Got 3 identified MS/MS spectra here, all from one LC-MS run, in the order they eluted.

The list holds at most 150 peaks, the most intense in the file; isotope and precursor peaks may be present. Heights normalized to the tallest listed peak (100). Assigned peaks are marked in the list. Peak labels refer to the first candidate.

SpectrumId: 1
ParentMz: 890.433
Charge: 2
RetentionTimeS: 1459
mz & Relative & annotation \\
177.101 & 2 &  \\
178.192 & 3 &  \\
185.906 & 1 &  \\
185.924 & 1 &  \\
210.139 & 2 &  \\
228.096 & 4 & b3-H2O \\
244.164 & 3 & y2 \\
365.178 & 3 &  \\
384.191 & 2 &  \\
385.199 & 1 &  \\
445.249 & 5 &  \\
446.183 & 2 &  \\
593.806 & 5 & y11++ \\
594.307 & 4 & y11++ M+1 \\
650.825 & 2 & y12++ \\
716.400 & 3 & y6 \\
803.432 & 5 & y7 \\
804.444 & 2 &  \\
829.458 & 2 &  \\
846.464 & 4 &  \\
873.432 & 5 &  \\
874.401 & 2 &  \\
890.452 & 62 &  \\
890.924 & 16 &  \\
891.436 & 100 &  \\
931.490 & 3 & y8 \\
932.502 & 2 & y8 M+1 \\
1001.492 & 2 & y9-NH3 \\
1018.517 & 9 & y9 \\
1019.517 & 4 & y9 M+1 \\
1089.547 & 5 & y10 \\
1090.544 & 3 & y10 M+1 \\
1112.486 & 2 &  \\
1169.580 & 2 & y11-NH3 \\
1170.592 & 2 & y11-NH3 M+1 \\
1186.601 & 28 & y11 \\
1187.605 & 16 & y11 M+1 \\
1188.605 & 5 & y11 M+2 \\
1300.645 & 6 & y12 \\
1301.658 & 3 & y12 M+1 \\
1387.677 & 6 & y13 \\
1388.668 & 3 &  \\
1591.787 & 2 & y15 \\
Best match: STGFSNPASQSTSQRPK
Certainty: high
Alternatives: none found
Monoisotopic mass: 1778.8547 Da
Species: Homo sapiens

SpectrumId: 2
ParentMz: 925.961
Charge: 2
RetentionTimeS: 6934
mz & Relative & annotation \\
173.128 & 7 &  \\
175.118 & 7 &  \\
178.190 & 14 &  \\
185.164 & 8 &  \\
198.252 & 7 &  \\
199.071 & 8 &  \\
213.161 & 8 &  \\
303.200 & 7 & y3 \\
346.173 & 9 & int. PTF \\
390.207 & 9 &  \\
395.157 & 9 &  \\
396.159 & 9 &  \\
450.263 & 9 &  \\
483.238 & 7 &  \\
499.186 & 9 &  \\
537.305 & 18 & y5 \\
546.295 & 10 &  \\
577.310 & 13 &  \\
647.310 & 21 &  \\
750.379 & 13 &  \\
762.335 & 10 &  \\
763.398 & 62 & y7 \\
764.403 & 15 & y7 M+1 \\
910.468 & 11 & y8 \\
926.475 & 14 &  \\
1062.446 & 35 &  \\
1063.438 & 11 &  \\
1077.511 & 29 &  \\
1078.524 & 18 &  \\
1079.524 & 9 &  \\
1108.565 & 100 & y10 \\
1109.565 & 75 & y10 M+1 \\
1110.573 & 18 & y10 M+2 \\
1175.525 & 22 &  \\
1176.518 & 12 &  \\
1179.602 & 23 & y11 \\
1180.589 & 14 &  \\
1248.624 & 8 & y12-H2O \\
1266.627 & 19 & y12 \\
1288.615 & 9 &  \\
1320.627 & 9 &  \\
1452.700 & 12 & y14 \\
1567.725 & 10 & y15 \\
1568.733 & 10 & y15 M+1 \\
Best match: GILDGESAPTFPESFGVK
Certainty: high
Alternatives: none found
Monoisotopic mass: 1849.9098 Da
Species: Homo sapiens

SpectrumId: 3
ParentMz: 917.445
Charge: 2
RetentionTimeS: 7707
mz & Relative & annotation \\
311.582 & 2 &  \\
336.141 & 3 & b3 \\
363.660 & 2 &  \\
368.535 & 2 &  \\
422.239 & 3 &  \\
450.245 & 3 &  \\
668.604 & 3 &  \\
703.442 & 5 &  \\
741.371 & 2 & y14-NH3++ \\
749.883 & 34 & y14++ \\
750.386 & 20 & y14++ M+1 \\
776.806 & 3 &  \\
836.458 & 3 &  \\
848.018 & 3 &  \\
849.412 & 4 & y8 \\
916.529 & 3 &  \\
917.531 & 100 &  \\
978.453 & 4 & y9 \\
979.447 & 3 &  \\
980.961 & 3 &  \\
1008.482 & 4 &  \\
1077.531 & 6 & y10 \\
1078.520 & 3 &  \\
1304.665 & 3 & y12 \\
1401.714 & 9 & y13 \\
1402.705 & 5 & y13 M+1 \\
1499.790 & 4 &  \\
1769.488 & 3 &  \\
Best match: MGFPPNIVESAAENMVK
Certainty: fairly high
Alternatives: none found
Monoisotopic mass: 1832.8801 Da
Species: Homo sapiens

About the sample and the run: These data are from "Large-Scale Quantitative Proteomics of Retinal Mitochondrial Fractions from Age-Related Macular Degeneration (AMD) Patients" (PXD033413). The sample is from Homo sapiens. Proteins were cut into peptides with trypsin. The instrument used was Orbitrap Fusion Lumos.